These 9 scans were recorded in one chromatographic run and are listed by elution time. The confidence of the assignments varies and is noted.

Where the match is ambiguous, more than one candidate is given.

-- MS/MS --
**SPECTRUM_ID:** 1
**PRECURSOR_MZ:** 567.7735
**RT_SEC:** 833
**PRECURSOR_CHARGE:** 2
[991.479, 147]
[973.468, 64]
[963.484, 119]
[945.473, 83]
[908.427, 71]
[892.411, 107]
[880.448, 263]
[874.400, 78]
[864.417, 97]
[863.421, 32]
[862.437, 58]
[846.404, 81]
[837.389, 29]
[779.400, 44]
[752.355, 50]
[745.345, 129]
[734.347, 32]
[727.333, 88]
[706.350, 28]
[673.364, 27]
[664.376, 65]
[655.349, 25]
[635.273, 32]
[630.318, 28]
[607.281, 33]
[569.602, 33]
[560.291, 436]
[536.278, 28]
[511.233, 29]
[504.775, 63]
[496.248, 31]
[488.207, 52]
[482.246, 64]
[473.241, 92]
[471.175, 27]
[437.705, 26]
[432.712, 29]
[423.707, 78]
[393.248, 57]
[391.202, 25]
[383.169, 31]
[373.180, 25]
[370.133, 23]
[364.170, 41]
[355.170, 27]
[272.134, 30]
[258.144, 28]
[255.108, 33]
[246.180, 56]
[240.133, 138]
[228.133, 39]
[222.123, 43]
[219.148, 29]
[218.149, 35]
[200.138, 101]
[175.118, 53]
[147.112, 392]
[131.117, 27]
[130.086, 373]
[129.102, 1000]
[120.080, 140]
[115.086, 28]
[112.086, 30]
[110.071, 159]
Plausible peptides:
1. IC(+57.02)QKEEEAK, unlikely
Annotated peaks: y1-18 = 129.102 | y1 = 147.112 | y1-17 = 130.086 | y2-18 = 200.138 | y2 = 218.149 | y8(2+) = 511.233

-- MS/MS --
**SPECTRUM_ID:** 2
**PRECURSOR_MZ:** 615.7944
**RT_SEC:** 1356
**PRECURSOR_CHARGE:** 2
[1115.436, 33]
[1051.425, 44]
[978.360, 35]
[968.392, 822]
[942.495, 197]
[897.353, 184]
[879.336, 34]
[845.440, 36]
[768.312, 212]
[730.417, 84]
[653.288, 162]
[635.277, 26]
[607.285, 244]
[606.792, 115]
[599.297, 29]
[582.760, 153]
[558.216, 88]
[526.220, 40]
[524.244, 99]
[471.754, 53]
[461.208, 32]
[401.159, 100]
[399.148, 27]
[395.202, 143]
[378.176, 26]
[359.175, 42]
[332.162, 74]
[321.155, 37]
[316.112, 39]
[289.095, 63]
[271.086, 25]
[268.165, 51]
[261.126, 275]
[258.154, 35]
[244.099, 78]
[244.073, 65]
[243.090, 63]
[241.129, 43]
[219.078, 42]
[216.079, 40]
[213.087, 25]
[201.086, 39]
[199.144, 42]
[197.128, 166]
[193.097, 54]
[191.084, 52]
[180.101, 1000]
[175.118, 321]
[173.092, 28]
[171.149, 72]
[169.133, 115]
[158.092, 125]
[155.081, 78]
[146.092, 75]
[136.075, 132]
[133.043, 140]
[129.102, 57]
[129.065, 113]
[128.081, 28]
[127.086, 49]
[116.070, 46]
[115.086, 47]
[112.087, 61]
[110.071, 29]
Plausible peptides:
1. QC(+57.02)PDGELQKR, likely
Annotated peaks: y1 = 175.118 | precursor-17(2+) = 607.285 | y8 = 942.495 | immonium C(cam) = 133.043 | y1-17 = 158.092 | precursor-18(2+) = 606.792 | y6 = 730.417 | b2 = 289.095 | immonium R-17 = 112.087 | y8(2+) = 471.754 | y7 = 845.440 | b2-18 = 271.086

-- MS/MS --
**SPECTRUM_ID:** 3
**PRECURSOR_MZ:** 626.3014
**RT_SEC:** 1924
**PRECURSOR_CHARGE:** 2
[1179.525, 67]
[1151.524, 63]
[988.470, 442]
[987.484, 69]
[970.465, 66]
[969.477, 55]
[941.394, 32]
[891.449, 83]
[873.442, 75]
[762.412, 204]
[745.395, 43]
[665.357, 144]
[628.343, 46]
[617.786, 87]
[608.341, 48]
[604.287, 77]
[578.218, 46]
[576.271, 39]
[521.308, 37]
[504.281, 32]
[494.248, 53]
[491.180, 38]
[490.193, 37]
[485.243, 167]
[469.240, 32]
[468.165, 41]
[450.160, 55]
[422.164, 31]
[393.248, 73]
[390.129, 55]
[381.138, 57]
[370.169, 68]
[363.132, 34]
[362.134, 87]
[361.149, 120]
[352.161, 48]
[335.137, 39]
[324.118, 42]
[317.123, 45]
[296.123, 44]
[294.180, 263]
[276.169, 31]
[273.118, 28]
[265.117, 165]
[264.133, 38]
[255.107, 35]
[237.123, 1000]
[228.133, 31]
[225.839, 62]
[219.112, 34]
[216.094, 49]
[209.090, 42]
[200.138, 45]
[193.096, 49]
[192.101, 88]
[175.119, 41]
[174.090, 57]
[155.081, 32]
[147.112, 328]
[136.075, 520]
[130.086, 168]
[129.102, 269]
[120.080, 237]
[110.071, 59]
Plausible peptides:
1. TYNE(-18.01)PGSQVFK, likely
Annotated peaks: a2 = 237.123 | immonium Y = 136.075 | y1 = 147.112 | y1-18 = 129.102 | y2 = 294.180 | immonium F = 120.080 | y7 = 762.412 | y1-17 = 130.086 | y9-18(2+) = 485.243 | b2 = 265.117 | y6 = 665.357 | b3-18 = 361.149 | b3-17 = 362.134 | precursor-17(2+) = 617.786 | y8 = 873.442 | y3 = 393.248 | y9 = 987.484 | internal-PGSQ = 370.169 | y9-17 = 970.465 | y9-18 = 969.477 | y9(2+) = 494.248 | y5 = 608.341 | internal-QV-28 = 200.138 | internal-E(-18.01)P = 209.090 | b4 = 490.193 | y4 = 521.308 | internal-GSQ-18 = 255.107 | y4-17 = 504.281 | internal-PGSQV = 469.240 | internal-PG = 155.081 | b9-17 = 941.394 | internal-QV = 228.133 | y2-18 = 276.169 | internal-GSQ = 273.118

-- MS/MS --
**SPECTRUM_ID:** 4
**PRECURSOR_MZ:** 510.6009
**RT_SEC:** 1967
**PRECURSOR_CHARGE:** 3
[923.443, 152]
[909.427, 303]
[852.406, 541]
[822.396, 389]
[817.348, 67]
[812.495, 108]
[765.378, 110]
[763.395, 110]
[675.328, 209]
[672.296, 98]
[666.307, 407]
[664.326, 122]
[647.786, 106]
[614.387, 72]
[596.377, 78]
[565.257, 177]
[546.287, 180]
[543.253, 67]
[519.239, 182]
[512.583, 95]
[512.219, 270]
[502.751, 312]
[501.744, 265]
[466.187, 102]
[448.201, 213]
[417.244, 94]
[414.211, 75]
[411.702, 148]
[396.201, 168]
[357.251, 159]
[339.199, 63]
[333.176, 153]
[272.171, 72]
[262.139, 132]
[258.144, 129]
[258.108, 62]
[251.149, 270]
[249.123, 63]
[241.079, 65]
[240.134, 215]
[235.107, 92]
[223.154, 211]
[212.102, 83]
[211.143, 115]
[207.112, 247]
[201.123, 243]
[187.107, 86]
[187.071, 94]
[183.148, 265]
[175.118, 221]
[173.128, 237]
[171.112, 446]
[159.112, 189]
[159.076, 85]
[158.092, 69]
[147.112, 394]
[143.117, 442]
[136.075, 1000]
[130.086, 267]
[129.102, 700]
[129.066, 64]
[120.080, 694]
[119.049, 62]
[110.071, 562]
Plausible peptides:
1. HLYEE(-18.01)YVEKPLK, unlikely
2. HLYEEYVE(-18.01)KPLK, unlikely
Too few site-determining ions to place the modification firmly.
Annotated peaks (first sequence): immonium Y = 136.075 | y1-18 = 129.102 | immonium H = 110.071 | y1 = 147.112 | b2 = 251.149 | y1-17 = 130.086 | a2 = 223.154 | b3-18 = 396.201 | y3 = 357.251 | y5-18 = 596.377 | b3 = 414.211 | y5 = 614.387 | b4 = 543.253 | b6 = 817.348

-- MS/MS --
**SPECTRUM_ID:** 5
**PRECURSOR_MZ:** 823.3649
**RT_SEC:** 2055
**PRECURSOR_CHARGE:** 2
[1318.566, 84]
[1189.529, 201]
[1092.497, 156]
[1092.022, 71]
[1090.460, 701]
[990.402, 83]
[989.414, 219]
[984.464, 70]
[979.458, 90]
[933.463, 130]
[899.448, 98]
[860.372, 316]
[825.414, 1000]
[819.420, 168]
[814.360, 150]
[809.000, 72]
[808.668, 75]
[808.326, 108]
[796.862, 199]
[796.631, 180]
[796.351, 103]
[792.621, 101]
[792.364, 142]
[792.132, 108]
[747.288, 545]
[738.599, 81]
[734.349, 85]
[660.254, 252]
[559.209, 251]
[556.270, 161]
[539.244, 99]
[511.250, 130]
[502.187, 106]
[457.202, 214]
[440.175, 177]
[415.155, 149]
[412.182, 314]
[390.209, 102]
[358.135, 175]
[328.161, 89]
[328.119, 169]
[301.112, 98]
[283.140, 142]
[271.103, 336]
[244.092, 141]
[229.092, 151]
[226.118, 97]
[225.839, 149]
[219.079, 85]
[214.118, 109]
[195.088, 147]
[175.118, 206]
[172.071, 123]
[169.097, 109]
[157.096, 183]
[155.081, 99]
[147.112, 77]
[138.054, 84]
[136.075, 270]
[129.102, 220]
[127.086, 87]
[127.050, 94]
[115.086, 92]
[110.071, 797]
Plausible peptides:
1. VGGNEVTELSTGSSGHD, confident
PTMs: none; Taxon: Homo sapiens; Termini: one end was not made by the enzyme
Annotated peaks: immonium H = 110.071 | y11 = 1090.460 | y8 = 747.288 | y2 = 271.103 | y9 = 860.372 | y7 = 660.254 | y6 = 559.209 | a2 = 129.102 | y10 = 989.414 | b5 = 457.202 | y12 = 1189.529 | b2 = 157.096 | b5-17 = 440.175 | internal-GGNE = 358.135 | b6 = 556.270 | internal-GGN = 229.092 | precursor-18(2+) = 814.360 | y4 = 415.155 | internal-GH = 195.088 | internal-NE = 244.092 | internal-GN = 172.071 | b3 = 214.118 | y5 = 502.187 | b6-17 = 539.244 | b9 = 899.448 | internal-GNE = 301.112 | b4 = 328.161 | y13 = 1318.566

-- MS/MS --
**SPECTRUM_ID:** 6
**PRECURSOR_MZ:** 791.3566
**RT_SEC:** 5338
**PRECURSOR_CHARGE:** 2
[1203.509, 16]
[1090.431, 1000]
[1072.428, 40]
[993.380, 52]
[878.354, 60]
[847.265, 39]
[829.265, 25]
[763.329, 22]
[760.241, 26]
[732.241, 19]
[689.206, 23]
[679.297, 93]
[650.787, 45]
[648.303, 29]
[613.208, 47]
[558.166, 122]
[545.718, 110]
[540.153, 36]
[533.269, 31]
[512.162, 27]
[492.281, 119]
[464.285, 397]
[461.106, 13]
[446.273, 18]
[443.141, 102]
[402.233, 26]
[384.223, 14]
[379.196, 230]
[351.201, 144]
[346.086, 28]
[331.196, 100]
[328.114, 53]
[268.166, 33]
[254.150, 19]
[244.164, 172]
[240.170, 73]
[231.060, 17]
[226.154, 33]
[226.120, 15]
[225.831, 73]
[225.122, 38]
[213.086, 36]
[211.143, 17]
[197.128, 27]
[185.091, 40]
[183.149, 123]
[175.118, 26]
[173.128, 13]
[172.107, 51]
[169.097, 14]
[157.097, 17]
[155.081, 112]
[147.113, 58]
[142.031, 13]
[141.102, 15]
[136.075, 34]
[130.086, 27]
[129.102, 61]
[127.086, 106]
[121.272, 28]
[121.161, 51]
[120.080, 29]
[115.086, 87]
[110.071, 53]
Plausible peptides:
1. (-18.01)-ELGPLPDDDDMASPK, likely
Annotated peaks: y10 = 1090.431 | a5 = 464.285 | b4 = 379.196 | y2 = 244.164 | a4 = 351.201 | internal-PL-28 = 183.149 | internal-PDDDD = 558.166 | b5 = 492.281 | internal-GP = 155.081 | y10(2+) = 545.718 | internal-GP-28 = 127.086 | internal-PDDD = 443.141 | y3 = 331.196 | y13(2+) = 679.297 | y1-18 = 129.102 | y8 = 878.354 | y1 = 147.113 | internal-PDD = 328.114 | y9 = 993.380 | y12(2+) = 650.787 | internal-SP = 185.091 | y10-18 = 1072.428 | b2 = 225.122 | internal-PD = 213.086 | internal-LGP = 268.166 | y2-18 = 226.154 | y5 = 533.269 | y6 = 648.303 | internal-DDD = 346.086 | y1-17 = 130.086 | a2 = 197.128 | y4 = 402.233 | internal-PDDDDM = 689.206 | y7 = 763.329 | a3 = 254.150 | internal-SP-28 = 157.097 | internal-PL = 211.143 | internal-DD = 231.060 | y11 = 1203.509 | y4-18 = 384.223

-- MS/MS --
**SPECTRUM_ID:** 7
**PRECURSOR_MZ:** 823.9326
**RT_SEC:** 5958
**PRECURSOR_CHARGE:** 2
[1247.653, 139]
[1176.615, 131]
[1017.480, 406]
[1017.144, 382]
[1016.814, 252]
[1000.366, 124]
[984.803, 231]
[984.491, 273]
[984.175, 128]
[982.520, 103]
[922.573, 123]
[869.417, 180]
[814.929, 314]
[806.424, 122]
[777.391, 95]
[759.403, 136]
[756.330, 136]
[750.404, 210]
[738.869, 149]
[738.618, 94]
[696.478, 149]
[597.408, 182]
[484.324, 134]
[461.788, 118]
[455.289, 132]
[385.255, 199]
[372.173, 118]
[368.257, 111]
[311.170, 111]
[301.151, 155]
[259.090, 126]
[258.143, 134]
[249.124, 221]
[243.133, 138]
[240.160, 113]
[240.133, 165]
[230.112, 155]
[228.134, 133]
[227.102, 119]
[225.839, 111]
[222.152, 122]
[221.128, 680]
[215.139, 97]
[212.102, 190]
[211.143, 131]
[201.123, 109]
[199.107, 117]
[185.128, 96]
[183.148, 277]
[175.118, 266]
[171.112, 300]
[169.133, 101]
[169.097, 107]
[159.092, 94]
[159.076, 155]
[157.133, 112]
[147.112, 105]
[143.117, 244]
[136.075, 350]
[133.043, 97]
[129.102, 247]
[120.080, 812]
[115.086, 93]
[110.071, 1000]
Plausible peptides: no reliable match

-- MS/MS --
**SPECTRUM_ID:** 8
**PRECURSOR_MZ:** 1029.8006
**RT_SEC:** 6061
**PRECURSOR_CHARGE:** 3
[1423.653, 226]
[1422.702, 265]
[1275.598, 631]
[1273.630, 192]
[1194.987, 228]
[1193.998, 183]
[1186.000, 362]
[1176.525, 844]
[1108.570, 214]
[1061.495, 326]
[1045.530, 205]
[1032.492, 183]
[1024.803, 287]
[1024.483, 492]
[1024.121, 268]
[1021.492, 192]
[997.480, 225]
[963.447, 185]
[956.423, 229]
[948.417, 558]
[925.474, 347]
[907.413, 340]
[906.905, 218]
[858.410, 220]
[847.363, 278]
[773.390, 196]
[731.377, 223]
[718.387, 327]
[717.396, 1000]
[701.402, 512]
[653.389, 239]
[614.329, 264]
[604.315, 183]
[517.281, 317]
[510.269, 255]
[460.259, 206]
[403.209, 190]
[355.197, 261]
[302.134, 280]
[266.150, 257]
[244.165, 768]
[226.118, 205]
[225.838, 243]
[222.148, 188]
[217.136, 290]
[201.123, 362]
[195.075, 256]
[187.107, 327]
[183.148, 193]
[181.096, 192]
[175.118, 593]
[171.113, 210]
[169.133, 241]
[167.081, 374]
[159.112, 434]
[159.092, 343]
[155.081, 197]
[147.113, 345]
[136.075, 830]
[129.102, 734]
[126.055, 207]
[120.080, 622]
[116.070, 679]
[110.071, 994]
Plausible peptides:
1. KAM(+15.99)GISIPS(+79.97)PVMENNFVDLTEDTEEPK, likely
Annotated peaks: b7 = 717.396 | y10 = 1176.525 | y2 = 244.165 | y1-18 = 129.102 | y11 = 1275.598 | immonium F = 120.080 | y8 = 948.417 | y20(2+) = 1186.000 | y1 = 147.113 | b16(2+) 13C = 907.413 | y3(2+) = 187.107 | y9 = 1061.495 | b5 = 517.281 | y7 = 847.363 | precursor-17(3+) = 1024.121 | y3-18 = 355.197 | b17(2+) = 956.423 | b16(2+) = 906.905 | b19-98(2+) = 1021.492 | b9-18 = 963.447 | b6 = 604.315

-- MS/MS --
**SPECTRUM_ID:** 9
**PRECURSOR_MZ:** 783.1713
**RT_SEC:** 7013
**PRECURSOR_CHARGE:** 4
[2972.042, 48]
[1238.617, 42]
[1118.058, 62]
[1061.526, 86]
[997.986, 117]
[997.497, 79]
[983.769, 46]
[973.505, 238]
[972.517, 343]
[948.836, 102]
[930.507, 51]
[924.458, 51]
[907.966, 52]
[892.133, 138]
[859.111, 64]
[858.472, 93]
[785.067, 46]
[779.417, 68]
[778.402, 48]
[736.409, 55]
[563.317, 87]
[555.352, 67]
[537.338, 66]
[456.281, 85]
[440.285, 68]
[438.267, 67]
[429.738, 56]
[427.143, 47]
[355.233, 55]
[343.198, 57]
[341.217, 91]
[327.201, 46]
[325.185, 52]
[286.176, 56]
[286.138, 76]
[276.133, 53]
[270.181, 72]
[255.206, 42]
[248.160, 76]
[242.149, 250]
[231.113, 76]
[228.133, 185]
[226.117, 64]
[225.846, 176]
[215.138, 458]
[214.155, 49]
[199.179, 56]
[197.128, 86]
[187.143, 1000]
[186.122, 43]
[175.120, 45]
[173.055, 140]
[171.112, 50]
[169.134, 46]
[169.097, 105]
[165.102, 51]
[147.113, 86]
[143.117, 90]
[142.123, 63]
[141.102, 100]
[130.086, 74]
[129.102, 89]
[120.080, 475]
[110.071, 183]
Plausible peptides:
1. TLAGLVVQLLQFQEDAFGKH(+57.02)VTNPAFTK, unlikely
2. TLAGLVVQLLQFQEDAFGK(+57.02)HVTNPAFTK, unlikely
Too few site-determining ions to place the modification firmly.
Annotated peaks (first sequence): a2 = 187.143 | immonium F = 120.080 | b2 = 215.138 | y26(3+) = 972.517 | internal-QL = 242.149 | internal-VQ = 228.133 | immonium H = 110.071 | y23(3+) = 892.133 | internal-PA = 169.097 | y25(3+) = 948.836 | internal-PA-28 = 141.102 | internal-VQL = 341.217 | internal-GL-28 = 143.117 | y1-18 = 129.102 | y5 = 563.317 | y18(2+) = 1061.526 | y1 = 147.113 | b2-18 = 197.128 | b5 = 456.281 | y17(2+) = 997.497 | y2 = 248.160 | y1-17 = 130.086 | internal-GLV = 270.181 | internal-LVVQ = 440.285 | b6 = 555.352 | b5-18 = 438.267 | b6-18 = 537.338 | y22(3+) = 859.111 | y19(2+) = 1118.058 | b4 = 343.198 | b3 = 286.176 | internal-QLL = 355.233 | internal-QF = 276.133 | b4-18 = 325.185 | internal-GL = 171.112 | internal-QL-28 = 214.155 | y7 = 778.402 | internal-VVQ = 327.201 | internal-GK = 186.122 | y21(2+) = 1238.617

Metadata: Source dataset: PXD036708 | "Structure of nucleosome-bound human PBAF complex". Sample: Homo sapiens. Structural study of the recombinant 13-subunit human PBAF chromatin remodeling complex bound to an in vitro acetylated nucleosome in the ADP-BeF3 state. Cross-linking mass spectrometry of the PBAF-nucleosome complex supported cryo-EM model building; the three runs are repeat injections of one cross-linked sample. Recorded for this sample: strain: Expi293F; material: purified recombinant PBAF complex bound to acetylated nucleosome; treatment: DSS cross-linking with ADP-BeF3. The proteins were cleaved with trypsin. Spectra were recorded on Q Exactive using HCD fragmentation.